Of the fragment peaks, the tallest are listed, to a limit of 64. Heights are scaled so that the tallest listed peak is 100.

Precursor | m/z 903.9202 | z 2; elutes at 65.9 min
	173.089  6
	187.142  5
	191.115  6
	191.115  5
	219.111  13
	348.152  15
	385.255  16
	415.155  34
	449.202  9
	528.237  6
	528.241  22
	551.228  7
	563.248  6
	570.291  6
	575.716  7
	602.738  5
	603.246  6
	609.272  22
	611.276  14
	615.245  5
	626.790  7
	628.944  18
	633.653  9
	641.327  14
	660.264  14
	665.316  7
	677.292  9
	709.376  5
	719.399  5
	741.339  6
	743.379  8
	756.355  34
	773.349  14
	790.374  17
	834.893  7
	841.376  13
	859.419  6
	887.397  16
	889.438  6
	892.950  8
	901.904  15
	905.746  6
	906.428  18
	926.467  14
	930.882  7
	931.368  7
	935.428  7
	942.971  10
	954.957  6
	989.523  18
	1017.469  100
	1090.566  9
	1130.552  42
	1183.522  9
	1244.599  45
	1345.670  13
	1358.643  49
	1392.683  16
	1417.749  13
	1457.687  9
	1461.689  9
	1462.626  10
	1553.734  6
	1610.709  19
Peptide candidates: {"FAETNNLNFDLLSDHG": "high, 99%"}
Matched intensity: 54% | Bonds covered: 10 of 15 | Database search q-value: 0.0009 | Protein: Peroxiredoxin (CPM_0883, A0A1N5UCL2) | Protein's organism: Cuniculiplasma divulgatum
Fragment assignments: 191.115 a2 | 219.111 b2 | 348.152 b3 | 415.155 y4 | 449.202 b4 | 528.241 y5 | 563.248 b5 | 641.327 y6 | 660.264 b6-NH3 | 677.292 b6 | 756.355 y7 | 773.349 b7-NH3 | 790.374 b7 | 887.397 b8-NH3 | 1017.469 y9 | 1130.552 y10 | 1244.599 y11 | 1358.643 y12 | 1392.683 b12 | 1461.689 b13-H2O

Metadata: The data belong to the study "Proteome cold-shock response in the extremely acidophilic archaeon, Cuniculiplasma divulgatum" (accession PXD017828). The sample analysed here came from Cuniculiplasma divulgatum. Recorded for this sample: strain: S5 (JCM 30642T); material: cells; medium: modified DSMZ medium 88. Enzyme: trypsin.